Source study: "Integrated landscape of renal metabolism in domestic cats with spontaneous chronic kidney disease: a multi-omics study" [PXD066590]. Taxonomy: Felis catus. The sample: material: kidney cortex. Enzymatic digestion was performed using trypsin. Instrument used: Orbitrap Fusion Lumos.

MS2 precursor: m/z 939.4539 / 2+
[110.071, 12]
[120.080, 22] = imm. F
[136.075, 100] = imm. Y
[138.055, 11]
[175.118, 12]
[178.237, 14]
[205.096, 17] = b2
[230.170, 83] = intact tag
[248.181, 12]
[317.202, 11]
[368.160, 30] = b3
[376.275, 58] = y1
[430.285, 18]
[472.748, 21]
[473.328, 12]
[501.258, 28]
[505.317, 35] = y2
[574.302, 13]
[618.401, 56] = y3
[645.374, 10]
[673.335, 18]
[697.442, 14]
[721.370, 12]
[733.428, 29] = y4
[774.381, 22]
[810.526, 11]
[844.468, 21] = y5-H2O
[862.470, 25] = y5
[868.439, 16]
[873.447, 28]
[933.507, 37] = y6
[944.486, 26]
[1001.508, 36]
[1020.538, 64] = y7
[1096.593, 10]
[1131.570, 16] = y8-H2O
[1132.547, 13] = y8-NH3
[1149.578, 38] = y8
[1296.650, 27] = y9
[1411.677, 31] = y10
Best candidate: FGYVDFESAEDLEK(+229.16) (firm, 99%)
Modifications: a TMT 6/10/11-plex tag on K14 | Theoretical neutral mass: 1876.8934 Da | Error: -0.1 ppm | Backbone bonds with an ion: 12 of 13 | Taxon: Felis catus | Order taken from the database: F1-G2